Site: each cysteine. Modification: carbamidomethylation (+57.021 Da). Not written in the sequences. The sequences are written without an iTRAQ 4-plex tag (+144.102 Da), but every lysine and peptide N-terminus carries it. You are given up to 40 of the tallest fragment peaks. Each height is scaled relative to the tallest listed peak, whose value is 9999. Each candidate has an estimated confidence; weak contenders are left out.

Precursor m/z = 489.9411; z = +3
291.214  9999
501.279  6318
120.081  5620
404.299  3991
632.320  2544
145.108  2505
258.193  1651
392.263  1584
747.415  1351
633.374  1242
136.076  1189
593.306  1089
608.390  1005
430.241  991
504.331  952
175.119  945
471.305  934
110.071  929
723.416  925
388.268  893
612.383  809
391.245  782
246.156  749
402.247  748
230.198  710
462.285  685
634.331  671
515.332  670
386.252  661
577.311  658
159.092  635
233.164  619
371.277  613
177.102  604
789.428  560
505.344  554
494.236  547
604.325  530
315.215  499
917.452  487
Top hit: LQDMLDGFIK
Confidence: secure
Modifications: only the fixed ones; Calculated mass: 1466.8047 Da; Bonds covered: 9 of 9; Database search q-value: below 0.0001; Neutral mass: 1466.801 Da; Order not shown by the fragments: none
Marked peaks: 120.08 immonium F, 145.11 cleaved tag, 230.20 a1, 258.19 b1, 291.21 y1, 386.25 b2, 404.30 y2, 501.28 b3, 604.33 a4, 608.39 y4, 632.32 b4, 723.42 y5, 917.45 b7

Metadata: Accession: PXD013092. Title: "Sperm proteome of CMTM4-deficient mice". Species of origin: Mus musculus. Cmtm4 knockout mice made by CRISPR-Cas9 show male infertility. Sperm proteins from pooled knockout and wild-type mice were compared by iTRAQ-labelled quantitative proteomics. Peptides were produced with trypsin as the protease. The instrument was Q Exactive.